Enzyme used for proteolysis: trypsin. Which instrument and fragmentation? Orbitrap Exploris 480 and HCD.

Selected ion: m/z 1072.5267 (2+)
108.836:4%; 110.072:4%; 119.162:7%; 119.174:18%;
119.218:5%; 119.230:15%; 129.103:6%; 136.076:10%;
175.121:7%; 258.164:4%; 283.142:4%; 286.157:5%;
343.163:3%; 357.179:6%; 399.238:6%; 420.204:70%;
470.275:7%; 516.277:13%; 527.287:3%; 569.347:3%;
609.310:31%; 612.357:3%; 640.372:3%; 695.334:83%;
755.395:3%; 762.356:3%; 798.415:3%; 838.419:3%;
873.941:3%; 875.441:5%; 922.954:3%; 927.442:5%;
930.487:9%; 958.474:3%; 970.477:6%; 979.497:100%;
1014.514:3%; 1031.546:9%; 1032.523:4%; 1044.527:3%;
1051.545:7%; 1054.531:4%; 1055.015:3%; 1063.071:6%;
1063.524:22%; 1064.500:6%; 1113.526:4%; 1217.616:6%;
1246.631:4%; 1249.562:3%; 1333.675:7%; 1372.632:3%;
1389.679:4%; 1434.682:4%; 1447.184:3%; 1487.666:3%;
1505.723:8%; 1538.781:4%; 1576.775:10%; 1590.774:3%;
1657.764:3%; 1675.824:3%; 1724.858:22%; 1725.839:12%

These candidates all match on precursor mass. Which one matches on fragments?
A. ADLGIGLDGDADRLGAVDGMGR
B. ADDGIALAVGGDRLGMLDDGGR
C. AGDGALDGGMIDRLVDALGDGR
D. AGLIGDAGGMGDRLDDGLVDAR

It's A: ADLGIGLDGDADRLGAVDGMGR. Matched b and y ions per candidate: 18 for A, 2 for B, 1 for C and 2 for D.

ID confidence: confident, 99%
Identified fragments: 175.12 is y1, 343.16 is internal GLDG, 357.18 is b4, 420.20 is y4, 527.29 is b6, 609.31 is y12^2, 640.37 is b7, 695.33 is y14^2, 755.40 is b8, 762.36 is y8, 875.44 is y9, 922.95 is y19^2, 927.44 is b10, 970.48 is y20-H2O^2, 979.50 is y20^2, 1014.51 is y10-NH3, 1031.55 is y10, 1063.52 is prec-H2O^2, 1113.53 is b12, 1217.62 is y12, 1372.63 is y14-NH3, 1389.68 is y14, 1487.67 is y15-NH3, 1657.76 is y17-NH3, 1724.86 is b18